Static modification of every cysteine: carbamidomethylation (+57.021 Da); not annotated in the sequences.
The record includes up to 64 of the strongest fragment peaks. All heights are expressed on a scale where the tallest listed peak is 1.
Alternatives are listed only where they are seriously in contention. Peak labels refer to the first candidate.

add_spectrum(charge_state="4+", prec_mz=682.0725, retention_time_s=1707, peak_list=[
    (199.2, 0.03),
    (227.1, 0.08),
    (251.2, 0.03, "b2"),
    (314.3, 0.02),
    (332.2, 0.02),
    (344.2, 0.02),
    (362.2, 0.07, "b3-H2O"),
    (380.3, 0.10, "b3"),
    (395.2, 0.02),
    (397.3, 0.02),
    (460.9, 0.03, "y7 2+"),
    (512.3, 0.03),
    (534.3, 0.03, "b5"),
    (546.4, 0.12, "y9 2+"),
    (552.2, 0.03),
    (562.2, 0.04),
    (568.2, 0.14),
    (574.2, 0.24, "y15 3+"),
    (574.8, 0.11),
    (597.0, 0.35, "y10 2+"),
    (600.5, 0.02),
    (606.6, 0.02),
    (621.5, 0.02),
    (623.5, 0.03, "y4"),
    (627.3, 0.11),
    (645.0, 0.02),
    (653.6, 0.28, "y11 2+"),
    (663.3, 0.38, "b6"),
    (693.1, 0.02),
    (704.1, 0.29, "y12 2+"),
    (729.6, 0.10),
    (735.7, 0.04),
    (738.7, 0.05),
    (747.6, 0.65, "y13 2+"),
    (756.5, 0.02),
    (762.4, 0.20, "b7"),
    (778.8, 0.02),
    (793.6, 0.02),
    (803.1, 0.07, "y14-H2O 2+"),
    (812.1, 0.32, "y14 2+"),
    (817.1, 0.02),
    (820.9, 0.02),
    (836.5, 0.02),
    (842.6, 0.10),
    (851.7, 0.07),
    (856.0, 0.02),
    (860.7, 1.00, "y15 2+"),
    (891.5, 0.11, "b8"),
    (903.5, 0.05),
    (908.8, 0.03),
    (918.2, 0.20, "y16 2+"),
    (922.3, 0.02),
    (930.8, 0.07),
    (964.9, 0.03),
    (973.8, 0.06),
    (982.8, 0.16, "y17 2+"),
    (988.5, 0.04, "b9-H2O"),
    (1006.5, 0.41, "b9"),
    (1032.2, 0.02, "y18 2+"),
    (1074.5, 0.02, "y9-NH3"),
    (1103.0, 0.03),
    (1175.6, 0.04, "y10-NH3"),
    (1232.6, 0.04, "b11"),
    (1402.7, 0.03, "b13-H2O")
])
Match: HLEPGEVEDPESTITGNPAEYRER
How sure: 99%
PTMs: none
Monoisotopic mass: 2724.2627 Da
Mass error: -0.7 ppm
Share of listed intensity explained: 77%
Cleavages seen: 15 of 23

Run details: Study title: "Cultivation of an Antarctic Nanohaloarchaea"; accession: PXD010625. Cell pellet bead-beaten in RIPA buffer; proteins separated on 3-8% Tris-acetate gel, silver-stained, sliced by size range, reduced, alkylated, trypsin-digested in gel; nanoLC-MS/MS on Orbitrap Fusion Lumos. The enzyme used for digestion was trypsin. Instrument of acquisition: Orbitrap Fusion Lumos. Expect fragment mass errors of up to 0.5 m/z.